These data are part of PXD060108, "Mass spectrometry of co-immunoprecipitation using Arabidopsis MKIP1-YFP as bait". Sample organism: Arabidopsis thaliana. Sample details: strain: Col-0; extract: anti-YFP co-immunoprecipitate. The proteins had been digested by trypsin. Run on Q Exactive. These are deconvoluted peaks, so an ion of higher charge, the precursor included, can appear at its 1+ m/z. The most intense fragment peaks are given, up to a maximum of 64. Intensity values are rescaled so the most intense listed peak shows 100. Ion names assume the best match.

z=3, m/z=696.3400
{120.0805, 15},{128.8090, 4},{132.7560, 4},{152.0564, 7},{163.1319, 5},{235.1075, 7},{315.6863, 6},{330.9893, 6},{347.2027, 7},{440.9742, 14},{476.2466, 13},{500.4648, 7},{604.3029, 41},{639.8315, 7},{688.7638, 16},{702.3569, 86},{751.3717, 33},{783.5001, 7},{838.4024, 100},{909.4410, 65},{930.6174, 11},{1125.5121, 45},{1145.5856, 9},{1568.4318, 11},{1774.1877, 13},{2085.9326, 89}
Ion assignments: 347.2027 -> y3 +TAR; 476.2466 -> y4 +E; 604.3029 -> y5 +Q; 751.3717 -> y6 +F; 838.4024 -> y7 +S; 909.4410 -> y8 +A; 1125.5121 -> y10 +SE; 235.1075 -> int SF; 120.0805 -> Imm-F
Candidate: ASLNTQSFISEASFQETAR
Est. probability: 0.90
Share of listed intensity explained: 52%
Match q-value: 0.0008
Source protein: DNA-directed RNA polymerase subunit beta'' (rpoC2, P56764)
Position in protein: 1272-1290
Species: Arabidopsis thaliana
Neutral mass: 2085.998 Da